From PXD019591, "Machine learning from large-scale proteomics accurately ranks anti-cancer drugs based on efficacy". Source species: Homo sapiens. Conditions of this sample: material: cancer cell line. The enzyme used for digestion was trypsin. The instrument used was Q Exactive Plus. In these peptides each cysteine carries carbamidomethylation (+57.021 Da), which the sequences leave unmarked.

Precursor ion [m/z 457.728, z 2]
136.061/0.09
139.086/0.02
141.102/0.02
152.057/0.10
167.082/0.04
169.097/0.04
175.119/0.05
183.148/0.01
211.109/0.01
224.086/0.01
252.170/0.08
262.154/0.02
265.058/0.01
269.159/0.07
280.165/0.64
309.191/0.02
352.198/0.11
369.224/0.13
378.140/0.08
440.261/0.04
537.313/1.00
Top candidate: S(ph)PLPAPPR (very strong)
Modified residues: phosphorylation on S1
Calculated mass: 913.4423 Da
Bond coverage: 5 of 7
Marked peaks:
| m/z | ion |
|---|---|
| 141.102 | int PA-CO |
| 167.082 | b_2-H3PO4 |
| 169.097 | int PA |
| 175.119 | y_1 |
| 265.058 | b_2 |
| 269.159 | y_5 2+ |
| 280.165 | b_3-H3PO4 |
| 352.198 | y_3-NH3 |
| 369.224 | y_3 |
| 378.140 | b_3 |
| 440.261 | y_4 |
| 537.313 | y_5 |